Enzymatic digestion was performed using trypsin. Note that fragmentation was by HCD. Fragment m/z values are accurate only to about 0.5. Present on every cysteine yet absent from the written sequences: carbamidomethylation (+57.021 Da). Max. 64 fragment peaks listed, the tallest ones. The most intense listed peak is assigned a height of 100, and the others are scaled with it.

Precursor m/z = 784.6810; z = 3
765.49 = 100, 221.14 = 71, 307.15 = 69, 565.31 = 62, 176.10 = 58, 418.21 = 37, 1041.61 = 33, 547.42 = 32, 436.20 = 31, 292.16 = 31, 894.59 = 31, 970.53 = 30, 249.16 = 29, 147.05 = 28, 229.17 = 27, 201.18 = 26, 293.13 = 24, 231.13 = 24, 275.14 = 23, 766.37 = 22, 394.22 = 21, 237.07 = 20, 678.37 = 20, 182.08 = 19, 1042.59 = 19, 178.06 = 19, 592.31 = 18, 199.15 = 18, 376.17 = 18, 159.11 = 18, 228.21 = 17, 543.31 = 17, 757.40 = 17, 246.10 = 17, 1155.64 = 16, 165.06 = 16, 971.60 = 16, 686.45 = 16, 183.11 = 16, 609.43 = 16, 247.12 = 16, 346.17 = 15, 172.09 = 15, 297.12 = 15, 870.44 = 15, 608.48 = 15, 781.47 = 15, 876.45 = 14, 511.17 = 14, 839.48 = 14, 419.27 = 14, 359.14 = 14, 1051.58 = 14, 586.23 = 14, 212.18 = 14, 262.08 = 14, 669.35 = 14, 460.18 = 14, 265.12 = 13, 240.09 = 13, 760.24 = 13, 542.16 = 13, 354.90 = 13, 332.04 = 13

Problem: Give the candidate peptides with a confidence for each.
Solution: FTYGGCLGNLNNFESLEECK, 0.99

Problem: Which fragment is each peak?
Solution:
  147.05 y1
  221.14 a2
  231.13 b2-H2O
  249.16 b2
  307.15 y2
  394.22 b3-H2O
  436.20 y3
  565.31 y4
  678.37 y5
  686.45 b6
  765.49 y6
  766.37 y6 iso1
  781.47 b7-H2O
  876.45 y7-H2O
  894.59 y7 or b16++
  970.53 b9
  971.60 b9 iso1
  1041.61 y8
  1042.59 y8 iso1
  1155.64 y9

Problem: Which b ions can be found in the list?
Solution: b2, b6 and b9.

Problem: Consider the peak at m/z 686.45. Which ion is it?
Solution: The peak at m/z 686.45 belongs to b6, i.e. the first 6 residues (FTYGGC), charge 1+.

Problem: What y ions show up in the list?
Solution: y1, y2, y3, y4, y5, y6, y8 and y9.